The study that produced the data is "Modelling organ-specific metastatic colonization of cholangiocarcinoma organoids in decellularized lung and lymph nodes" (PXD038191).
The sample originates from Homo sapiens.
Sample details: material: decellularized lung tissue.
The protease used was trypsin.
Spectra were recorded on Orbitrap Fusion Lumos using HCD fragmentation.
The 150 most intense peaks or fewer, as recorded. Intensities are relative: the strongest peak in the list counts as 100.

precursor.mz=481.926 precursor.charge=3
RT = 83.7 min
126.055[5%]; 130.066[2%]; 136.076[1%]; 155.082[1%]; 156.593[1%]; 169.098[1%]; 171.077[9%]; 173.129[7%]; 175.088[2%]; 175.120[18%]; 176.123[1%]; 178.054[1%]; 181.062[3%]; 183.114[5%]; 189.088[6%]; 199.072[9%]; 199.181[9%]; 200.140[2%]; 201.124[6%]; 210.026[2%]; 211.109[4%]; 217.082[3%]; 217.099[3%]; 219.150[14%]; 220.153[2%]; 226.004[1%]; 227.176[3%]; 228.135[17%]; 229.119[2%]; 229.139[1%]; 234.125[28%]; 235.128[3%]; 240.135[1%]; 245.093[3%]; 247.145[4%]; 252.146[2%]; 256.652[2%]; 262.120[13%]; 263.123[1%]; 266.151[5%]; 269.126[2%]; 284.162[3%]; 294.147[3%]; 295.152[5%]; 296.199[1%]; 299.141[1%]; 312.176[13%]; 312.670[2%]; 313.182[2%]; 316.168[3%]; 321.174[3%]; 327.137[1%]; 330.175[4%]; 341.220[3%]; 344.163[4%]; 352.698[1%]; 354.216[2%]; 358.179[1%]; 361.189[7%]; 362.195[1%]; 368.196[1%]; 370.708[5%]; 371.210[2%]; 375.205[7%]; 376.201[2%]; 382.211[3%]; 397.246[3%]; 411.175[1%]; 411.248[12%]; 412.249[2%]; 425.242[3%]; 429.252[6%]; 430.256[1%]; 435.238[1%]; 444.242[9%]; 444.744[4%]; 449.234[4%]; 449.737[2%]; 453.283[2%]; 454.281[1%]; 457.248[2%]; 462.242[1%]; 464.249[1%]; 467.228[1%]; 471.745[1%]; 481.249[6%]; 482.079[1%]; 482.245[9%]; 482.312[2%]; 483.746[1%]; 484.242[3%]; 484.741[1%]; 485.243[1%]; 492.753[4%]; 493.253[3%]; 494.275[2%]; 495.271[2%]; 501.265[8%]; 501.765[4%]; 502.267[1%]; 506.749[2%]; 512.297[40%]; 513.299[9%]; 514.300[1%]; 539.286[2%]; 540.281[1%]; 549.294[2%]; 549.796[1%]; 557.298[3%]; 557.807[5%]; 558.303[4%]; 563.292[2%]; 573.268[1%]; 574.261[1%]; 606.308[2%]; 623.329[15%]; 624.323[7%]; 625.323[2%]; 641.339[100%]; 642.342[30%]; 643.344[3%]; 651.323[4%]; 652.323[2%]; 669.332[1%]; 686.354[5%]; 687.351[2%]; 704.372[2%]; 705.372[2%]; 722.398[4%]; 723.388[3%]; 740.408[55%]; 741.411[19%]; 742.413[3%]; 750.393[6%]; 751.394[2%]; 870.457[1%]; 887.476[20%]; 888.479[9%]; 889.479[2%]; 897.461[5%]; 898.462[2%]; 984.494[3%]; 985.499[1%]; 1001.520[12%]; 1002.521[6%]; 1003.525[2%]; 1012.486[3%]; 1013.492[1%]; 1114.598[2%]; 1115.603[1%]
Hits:
  ESLLNFVETVHR (high, 99%)
Modified residues: none | Theoretical neutral mass: 1442.7518 Da | Protein: Carboxypeptidase Z (CPZ, Q66K79) | Neutral mass: 1442.756 Da
Marked peaks: 641.339 [y5], 740.408 [y6], 512.297 [y4], 642.342 [y5 iso1], 234.125 [internal-NF-CO], 887.476 [y7], 741.411 [y6 iso1], 175.120 [y1], 228.135 [internal-LN], 623.329 [y5-H2O], 219.150 [internal-FV-CO], 312.176 [y2], 262.120 [internal-NF], 411.248 [y3], 1001.520 [y8], 888.479 [y7 iso1], 513.299 [y4 iso1], 199.072 [b2-H2O], 199.181 [internal-LL-CO], 444.242 [y7++], 501.265 [y8++], 361.189 [internal-NFV], 173.129 [internal-SL-CO], 375.205 [internal-LNF], 1002.521 [y8 iso1], 189.088 [a2], 201.124 [internal-SL], 295.152 [y2-NH3], 686.354 [b6-H2O], 370.708 [y6++], 557.807 [y9++], 183.114 [internal-SL-H2O], 247.145 [internal-FV], 492.753 [y8-NH3++], 501.765 [y8++ iso1], 211.109 [internal-VE-H2O], 444.744 [y7++ iso1], 722.398 [y6-H2O], 643.344 [y5 iso2], 227.176 [internal-LL], 742.413 [y6 iso2], 425.242 [b4-H2O], 341.220 [internal-LLN], 235.128 [internal-NF-CO iso1], 321.174 [y5++], 723.388 [y6-NH3], 217.082 [b2], 557.298 [b5], 984.494 [y8-NH3], 493.253 [y8-NH3++ iso1], 687.351 [b6-H2O iso1], 371.210 [y6++ iso1], 889.479 [y7 iso2], 539.286 [b5-H2O], 549.294 [y9-NH3++], 229.119 [internal-VE], 412.249 [y3 iso1], 495.271 [y4-NH3], 1114.598 [y9], 200.140 [internal-LN-CO], 256.652 [y4++], 1003.525 [y8 iso2], 313.182 [y2 iso1], 220.153 [internal-FV-CO iso1], 362.195 [internal-NFV iso1], 263.123 [internal-NF iso1], 467.228 [internal-ETVH], 435.238 [y7-H2O++], 870.457 [y7-NH3], 985.499 [y8-NH3 iso1], 229.139 [internal-LN iso1], 156.593 [y2++], 1115.603 [y9 iso1], 514.300 [y4 iso2], 549.796 [y9-NH3++ iso1], 502.267 [y8++ iso2], 176.123 [y1 iso1]